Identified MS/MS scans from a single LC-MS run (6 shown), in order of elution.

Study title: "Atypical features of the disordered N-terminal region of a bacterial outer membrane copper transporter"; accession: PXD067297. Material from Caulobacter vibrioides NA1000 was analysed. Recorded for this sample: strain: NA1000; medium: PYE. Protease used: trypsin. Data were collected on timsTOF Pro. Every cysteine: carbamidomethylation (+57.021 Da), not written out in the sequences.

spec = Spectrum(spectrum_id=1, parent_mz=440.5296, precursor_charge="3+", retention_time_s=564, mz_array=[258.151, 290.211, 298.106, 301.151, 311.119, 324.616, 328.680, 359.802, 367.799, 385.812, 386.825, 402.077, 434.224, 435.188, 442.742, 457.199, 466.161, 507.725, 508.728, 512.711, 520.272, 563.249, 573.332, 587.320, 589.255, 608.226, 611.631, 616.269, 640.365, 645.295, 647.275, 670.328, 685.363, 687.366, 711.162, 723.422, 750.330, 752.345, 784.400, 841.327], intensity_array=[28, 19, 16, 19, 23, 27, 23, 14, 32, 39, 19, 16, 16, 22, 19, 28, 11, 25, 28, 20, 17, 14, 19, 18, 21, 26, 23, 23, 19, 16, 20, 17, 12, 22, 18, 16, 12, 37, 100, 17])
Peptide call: AAYTYDDAHHR [high]
Theoretical neutral mass: 1318.5691 Da | Backbone bonds with an ion: 5 of 10
Interpreted peaks:
457.199  y7++
507.725  y8++
520.272  y4+
589.255  y9++
616.269  y10-NH3++
750.330  y6+

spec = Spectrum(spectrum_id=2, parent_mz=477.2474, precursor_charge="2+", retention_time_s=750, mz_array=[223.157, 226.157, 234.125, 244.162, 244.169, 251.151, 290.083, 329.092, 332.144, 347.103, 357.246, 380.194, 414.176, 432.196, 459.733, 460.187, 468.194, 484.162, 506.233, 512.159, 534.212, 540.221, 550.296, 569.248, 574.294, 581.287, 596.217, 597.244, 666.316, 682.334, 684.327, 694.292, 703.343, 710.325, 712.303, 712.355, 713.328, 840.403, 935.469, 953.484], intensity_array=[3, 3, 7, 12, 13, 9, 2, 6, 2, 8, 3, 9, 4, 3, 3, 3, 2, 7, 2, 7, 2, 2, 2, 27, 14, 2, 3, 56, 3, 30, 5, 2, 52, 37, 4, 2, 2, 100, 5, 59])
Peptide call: LHECGLPK [very high]
Theoretical neutral mass: 952.4800 Da | Backbone bonds with an ion: 6 of 7
Interpreted peaks:
223.157  a2+
226.157  y2-H2O+
244.169  y2+
251.151  b2+
329.092  int ECG-H2O
347.103  int ECG
357.246  y3+
380.194  b3+
460.187  int ECGL
484.162  int HECG
540.221  b4+
569.248  a5+
574.294  y5+
597.244  b5+
682.334  a6+
703.343  y6+
710.325  b6+
840.403  y7+
953.484  prec+

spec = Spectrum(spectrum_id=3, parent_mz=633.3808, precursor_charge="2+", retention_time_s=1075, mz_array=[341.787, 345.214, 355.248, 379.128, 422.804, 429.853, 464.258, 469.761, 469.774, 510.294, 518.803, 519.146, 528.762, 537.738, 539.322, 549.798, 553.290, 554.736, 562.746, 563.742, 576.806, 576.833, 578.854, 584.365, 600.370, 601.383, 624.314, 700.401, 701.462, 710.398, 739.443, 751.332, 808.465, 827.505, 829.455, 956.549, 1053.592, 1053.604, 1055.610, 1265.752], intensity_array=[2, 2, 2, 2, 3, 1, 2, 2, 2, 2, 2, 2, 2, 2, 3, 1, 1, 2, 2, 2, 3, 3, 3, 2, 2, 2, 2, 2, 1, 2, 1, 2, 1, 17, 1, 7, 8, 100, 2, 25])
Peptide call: IVPEGAVVRPTK [high]
Theoretical neutral mass: 1264.7503 Da | Backbone bonds with an ion: 5 of 11
Interpreted peaks:
345.214  y3+
469.774  y9-H2O++
576.833  y11++
827.505  y8+
956.549  y9+
1053.604  y10+
1265.752  prec+

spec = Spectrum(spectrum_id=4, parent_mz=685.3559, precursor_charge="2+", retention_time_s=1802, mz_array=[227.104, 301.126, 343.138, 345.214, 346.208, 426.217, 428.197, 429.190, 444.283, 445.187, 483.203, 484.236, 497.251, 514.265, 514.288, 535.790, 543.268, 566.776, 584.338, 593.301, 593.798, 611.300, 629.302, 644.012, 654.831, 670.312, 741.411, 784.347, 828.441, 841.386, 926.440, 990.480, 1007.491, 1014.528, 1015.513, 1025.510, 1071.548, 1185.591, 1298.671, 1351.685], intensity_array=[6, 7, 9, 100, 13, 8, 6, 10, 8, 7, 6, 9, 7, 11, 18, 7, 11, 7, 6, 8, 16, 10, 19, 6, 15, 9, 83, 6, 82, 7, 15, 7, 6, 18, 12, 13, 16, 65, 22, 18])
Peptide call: ALGGGWSPEAVPTK [very high]
Theoretical neutral mass: 1368.7038 Da | Backbone bonds with an ion: 8 of 13
Interpreted peaks:
227.104  int PE
345.214  y3+
428.197  int GWSP
444.283  y4+
593.301  y12++
611.300  b7-H2O+
629.302  b7+
741.411  y7+
828.441  y8+
926.440  b10+
1007.491  b11-H2O+
1014.528  y9+
1025.510  b11+
1071.548  y10+
1185.591  y12+
1298.671  y13+

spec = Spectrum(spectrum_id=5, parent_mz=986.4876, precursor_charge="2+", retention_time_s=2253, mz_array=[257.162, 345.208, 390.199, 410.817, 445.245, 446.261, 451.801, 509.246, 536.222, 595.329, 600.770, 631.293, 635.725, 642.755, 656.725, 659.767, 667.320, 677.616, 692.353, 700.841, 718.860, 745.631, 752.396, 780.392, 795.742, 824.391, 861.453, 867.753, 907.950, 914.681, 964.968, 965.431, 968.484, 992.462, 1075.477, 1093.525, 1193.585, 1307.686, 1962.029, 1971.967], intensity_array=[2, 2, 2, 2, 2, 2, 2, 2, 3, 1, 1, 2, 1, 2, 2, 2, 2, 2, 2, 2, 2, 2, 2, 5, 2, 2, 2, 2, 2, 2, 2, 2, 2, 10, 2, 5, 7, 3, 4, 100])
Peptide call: TGITYMLVTPADDKGFDK [high]
Theoretical neutral mass: 1970.9659 Da | Backbone bonds with an ion: 6 of 17
Interpreted peaks:
667.320  b6+
718.860  y13++
780.392  b7+
824.391  y7+
861.453  b8-H2O+
992.462  y9+
1093.525  y10+

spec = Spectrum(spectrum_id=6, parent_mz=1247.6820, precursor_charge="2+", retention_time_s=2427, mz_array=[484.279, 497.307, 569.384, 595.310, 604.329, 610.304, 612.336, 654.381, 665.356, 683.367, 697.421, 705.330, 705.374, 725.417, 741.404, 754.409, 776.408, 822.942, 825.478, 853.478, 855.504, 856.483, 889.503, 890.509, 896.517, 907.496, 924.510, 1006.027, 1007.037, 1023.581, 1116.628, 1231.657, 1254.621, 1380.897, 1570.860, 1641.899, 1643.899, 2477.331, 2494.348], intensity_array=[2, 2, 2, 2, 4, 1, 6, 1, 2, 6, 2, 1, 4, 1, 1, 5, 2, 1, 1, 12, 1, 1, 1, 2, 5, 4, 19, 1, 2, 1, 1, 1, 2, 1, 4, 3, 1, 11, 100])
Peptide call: LEQLQAAVAPAATNGAVLATGETLGK [high]
Theoretical neutral mass: 2493.3439 Da | Backbone bonds with an ion: 11 of 25
Interpreted peaks:
484.279  b4+
595.310  b5-NH3+
604.329  y6+
612.336  b5+
665.356  b6-H2O+
683.367  b6+
705.374  y7+
754.409  b7+
776.408  y8+
825.478  a8+
853.478  b8+
889.503  y9+
896.517  a9+
907.496  b9-NH3+
924.510  b9+
1006.027  y22++
1116.628  y12+
1570.860  y17+
1641.899  y18+
2494.348  prec+